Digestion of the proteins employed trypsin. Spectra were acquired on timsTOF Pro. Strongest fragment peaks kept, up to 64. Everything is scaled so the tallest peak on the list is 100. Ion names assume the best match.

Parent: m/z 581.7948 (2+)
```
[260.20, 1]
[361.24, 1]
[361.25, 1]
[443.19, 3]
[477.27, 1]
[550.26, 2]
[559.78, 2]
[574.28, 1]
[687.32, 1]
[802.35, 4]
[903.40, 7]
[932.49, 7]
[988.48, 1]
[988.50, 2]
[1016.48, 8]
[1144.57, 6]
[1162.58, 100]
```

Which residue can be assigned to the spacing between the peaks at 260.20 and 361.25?
The step is 101.05; threonine (T) has residue mass 101.05 and matches it.

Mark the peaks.
260.20: y2
361.25: y3
443.19: b7-18^2+
550.26: b4
687.32: b5
802.35: b6
903.40: b7
932.49: y7
988.48: a8
1016.48: b8
1162.58: precursor

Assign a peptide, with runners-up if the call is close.
TEYRHDTLK - 0.99

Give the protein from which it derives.
TonB-dependent receptor (CCNA_00451, A0A0H3C3S0), residues 406 to 414.